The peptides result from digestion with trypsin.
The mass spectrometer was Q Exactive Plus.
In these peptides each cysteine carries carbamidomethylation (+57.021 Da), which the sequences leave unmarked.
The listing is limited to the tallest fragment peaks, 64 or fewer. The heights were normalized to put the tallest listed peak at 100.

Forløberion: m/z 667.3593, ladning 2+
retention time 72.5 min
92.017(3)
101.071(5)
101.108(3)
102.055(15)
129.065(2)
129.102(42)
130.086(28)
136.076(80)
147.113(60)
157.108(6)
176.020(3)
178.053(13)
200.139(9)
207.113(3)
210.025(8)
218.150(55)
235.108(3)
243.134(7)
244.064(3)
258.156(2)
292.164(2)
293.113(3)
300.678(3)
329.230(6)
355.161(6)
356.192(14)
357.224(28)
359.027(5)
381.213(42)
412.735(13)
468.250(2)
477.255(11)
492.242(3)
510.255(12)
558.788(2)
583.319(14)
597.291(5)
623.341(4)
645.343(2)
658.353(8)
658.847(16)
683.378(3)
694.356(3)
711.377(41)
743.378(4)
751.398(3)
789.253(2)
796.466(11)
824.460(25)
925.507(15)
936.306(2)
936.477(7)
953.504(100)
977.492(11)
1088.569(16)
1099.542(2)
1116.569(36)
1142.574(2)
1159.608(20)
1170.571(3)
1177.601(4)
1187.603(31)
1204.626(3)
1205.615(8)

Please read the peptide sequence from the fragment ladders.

Charge 2+ and m/z 667.3593 put the neutral mass of the precursor at 1332.704 Da.

y ladder (C-terminus first), start = water + proton (19.018):
y1 147.113: +128.095 = K
y2 218.150: +71.037 = A
y3 381.213: +163.063 = Y
y4 510.255: +129.042 = E
y5 623.341: +113.086 = L/I
y6 751.398: +128.057 = Q
y8 977.492: +226.094 = a gap that could be E + P
y10 1177.601: +200.109 = a gap that could be L/I + S, or T + V
The whole peptide (MH+) lies 156.11 above the last y ion, matching R

b series (read from the N-terminus; start 1.007, a proton):
b2 258.156: +257.149 = a gap that could be E + K, or R + T
b3 357.224: +99.068 = V
b5 583.319: +226.095 = a gap that could be E + P
b6 711.377: +128.058 = Q
b7 824.460: +113.083 = L/I
b8 953.504: +129.044 = E
b9 1116.569: +163.065 = Y
b10 1187.603: +71.034 = A
Gap between the last b ion and the whole peptide (MH+, less water): 128.10 = K

Given the precursor mass, the b ion at 258.156 and the y ion at 1177.601 break bonds that are 101.04 apart: T

Combined: RTV<gap 226.095>QLEYAK. These steps give only the mass of each gap. L = Leu or Ile.

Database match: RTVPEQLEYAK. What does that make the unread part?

226.095 = PE (calculated 226.095)
The peptide's calculated mass is 1332.704 Da.

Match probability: 0.99
Fragment ions: 147.11: y1 +K, 218.15: y2 +A, 381.21: y3 +Y, 510.26: y4 +E, 623.34: y5 +L, 751.40: y6 +Q, 977.49: y8 +PE, 1177.60: y10 +TV, 258.16: b2 +RT, 357.22: b3 +V, 583.32: b5 +PE, 292.16: b5^2+, 711.38: b6 +Q, 356.19: b6^2+, 824.46: b7 +L, 412.74: b7^2+, 953.50: b8 +E, 477.26: b8^2+, 1116.57: b9 +Y, 558.79: b9^2+, 1187.60: b10 +A, 129.10: y1-H2O, 130.09: y1-NH3, 200.14: y2-H2O, 492.24: y4-H2O, 1159.61: y10-H2O, 694.36: b6-NH3, 936.48: b8-NH3, 468.25: b8-H2O^2+, 1099.54: b9-NH3, 1170.57: b10-NH3, 329.23: a3, 683.38: a6, 796.47: a7, 925.51: a8, 1088.57: a9, 658.35: p-H2O^2+, 658.85: p-NH3^2+, 207.11: internal YA-CO, 235.11: internal YA, 243.13: internal LE, 293.11: internal EY, 355.16: internal PEQ, 597.29: internal PEQLE, 101.07: Imm-Q, 101.11: Imm-K, 102.06: Imm-E, 136.08: Imm-Y